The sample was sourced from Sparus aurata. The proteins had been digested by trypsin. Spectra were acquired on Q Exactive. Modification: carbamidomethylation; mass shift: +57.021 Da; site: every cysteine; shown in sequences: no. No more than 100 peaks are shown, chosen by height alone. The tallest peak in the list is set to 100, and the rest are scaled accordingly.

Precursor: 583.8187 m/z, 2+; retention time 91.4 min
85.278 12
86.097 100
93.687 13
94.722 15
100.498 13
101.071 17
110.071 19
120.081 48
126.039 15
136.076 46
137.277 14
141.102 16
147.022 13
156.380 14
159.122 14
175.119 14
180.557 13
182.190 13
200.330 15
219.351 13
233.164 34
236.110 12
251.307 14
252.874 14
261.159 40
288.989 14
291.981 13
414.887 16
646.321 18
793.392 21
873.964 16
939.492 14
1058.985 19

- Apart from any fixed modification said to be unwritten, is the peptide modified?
  None.

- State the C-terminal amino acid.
  R = arginine.

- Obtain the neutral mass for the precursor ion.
  1165.623 Da [(m/z − 1.00728) × 2].

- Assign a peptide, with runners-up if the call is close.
  FLLFTQQNR, probability 98%

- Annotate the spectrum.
  y1 at 175.119, y5 at 646.321, y6 at 793.392, b2 at 261.159, a2 at 233.164, immonium L/I at 86.097, immonium Q at 101.071, immonium F at 120.081